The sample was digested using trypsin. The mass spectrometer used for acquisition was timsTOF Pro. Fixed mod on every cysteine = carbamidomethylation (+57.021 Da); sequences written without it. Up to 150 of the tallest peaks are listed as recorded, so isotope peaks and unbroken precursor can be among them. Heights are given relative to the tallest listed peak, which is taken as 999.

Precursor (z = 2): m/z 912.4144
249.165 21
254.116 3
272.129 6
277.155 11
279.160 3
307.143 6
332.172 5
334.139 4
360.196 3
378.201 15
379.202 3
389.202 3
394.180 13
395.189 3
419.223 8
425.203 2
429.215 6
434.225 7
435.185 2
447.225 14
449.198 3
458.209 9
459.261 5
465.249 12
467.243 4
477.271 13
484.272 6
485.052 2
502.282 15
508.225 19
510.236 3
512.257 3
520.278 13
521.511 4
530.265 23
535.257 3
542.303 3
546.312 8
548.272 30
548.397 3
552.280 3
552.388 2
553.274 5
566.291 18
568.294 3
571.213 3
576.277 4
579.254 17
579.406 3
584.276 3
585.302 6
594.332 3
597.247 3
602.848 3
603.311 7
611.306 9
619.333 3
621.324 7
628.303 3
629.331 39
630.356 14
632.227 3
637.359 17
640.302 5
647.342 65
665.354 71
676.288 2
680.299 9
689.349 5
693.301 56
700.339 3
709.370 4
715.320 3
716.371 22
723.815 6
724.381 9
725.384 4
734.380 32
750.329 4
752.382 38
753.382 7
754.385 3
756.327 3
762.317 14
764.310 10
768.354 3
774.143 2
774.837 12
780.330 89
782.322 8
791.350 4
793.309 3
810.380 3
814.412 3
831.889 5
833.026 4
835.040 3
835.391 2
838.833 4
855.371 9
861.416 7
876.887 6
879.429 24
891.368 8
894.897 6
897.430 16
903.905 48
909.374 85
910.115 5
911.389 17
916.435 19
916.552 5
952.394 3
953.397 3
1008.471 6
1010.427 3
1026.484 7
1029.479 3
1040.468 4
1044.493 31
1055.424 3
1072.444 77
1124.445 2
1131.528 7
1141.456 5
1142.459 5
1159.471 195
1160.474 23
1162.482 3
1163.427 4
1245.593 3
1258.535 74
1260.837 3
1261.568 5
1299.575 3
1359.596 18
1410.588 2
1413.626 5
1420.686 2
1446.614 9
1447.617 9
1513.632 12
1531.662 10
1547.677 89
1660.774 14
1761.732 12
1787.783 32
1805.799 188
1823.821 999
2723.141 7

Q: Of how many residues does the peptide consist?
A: It contains 16 residues.

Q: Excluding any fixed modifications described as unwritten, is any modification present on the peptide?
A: Modifications to report: none.

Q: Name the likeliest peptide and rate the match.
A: YLTSTVSYESNANSCK
Estimated probability: 0.99
Close rivals: none close

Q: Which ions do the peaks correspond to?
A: 1823.821: precursor, 1159.471: y(10), 1547.677: y(14), 780.330: y(7), 909.374: y(8), 1072.444: y(9), 1258.535: y(11), 665.354: b(6), 647.342: b(6)-H2O, 693.301: y(6), 903.905: precursor-NH3++, 752.382: b(7), 734.380: b(7)-H2O, 1044.493: b(9), 548.272: b(5)-H2O, 1160.474: y(10) 13C, 249.165: a(2), 508.225: y(4), 1359.596: y(12), 566.291: b(5), 637.359: a(6), 579.254: y(5), 897.430: b(8)-H2O, 378.201: b(3), 1660.774: y(15), 762.317: y(7)-H2O, 447.225: b(4)-H2O, 394.180: y(3), 277.155: b(2), 1446.614: y(13), 1447.617: y(13) 13C, 680.299: y(12)++, 891.368: y(8)-H2O, 753.382: b(7) 13C, 1026.484: b(9)-H2O, 1131.528: b(10), 723.815: y(13)++, 307.143: y(2), 1413.626: b(13)-NH3, 1142.459: y(10)-NH3, 1141.456: y(10)-H2O, 360.196: b(3)-H2O, 389.202: int. TSTV, 1055.424: y(9)-NH3, 379.202: b(3) 13C, 1245.593: b(11), 1299.575: b(12)-NH3, 754.385: b(7) 13C2, 676.288: y(6)-NH3

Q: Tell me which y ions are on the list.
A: y2, y3, y4, y5, y6, y7, y8, y9, y10, y11, y12, y13, y14 and y15.